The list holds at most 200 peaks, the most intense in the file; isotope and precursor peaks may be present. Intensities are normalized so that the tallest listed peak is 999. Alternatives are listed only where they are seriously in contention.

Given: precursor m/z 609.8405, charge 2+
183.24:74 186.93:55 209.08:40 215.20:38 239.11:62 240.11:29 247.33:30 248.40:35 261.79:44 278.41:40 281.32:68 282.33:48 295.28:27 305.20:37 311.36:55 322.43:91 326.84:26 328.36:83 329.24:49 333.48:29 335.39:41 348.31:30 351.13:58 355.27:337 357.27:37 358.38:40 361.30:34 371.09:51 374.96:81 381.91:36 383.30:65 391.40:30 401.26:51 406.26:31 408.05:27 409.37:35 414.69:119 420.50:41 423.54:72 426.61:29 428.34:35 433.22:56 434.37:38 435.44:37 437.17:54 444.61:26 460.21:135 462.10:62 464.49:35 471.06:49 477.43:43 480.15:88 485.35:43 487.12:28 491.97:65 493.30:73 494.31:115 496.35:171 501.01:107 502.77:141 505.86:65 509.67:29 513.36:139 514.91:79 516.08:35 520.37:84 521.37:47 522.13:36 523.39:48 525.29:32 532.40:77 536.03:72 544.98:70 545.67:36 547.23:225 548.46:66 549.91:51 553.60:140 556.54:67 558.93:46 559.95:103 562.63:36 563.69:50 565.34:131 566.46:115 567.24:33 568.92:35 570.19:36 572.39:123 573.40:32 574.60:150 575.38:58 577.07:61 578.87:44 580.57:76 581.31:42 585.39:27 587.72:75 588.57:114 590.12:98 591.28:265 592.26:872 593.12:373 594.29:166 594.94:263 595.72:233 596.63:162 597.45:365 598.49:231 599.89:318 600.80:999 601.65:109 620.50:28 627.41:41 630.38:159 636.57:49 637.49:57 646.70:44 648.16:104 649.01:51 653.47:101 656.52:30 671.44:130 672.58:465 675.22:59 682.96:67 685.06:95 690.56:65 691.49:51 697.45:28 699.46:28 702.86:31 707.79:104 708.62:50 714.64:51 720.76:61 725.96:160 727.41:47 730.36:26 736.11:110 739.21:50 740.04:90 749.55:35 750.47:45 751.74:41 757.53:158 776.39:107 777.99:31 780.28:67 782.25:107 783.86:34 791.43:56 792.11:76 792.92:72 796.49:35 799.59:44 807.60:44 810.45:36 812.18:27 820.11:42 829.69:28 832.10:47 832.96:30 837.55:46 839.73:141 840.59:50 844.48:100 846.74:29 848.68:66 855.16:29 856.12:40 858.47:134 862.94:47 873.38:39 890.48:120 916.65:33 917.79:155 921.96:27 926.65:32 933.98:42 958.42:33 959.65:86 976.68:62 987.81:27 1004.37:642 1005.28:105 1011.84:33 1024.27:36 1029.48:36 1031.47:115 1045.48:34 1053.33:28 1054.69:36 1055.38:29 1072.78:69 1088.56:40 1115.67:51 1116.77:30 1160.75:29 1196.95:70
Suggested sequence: LTNW(diox)PITTLK
P(correct): 0.90
Other possibilities: nothing close
PTMs: dioxidation on W4
Elemental formula: C56H91N13O17
Calculated mass: 1217.6656 Da
Bonds covered: 7 of 9
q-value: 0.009
Stretches of unproven order: P5-I6, L9-K10
Explained peaks: 361.30 is y3; 672.58 is y6; 890.48 is y7; 1004.37 is y8; 553.60 is y9 2+; 215.20 is b2; 547.23 is b4; 757.53 is b6; 858.47 is b7; 959.65 is b8; 600.80 is prec-H2O 2+; 1005.28 is y8 isotope

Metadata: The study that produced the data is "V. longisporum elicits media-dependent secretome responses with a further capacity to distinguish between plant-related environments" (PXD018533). Sample species: Verticillium longisporum. Supernatant proteins precipitated with TCA/acetone, separated by 12% SDS-PAGE, lanes cut into ten slices, in-gel trypsin digestion; C18 PepMap nano-LC with LTQ Velos Pro MS/MS; Proteome Discoverer Sequest/Mascot search, spectral counting. Experimental condition: strain: Vl43; material: culture supernatant (exoproteome); medium: simulated xylem medium; time: 4 days in test medium after 4 days pre-culture. Peptides were produced with trypsin as the protease. The instrument was LTQ Orbitrap Velos, and the fragmentation method was CID. Fragments were measured at unit resolution, so match them within 0.5 m/z.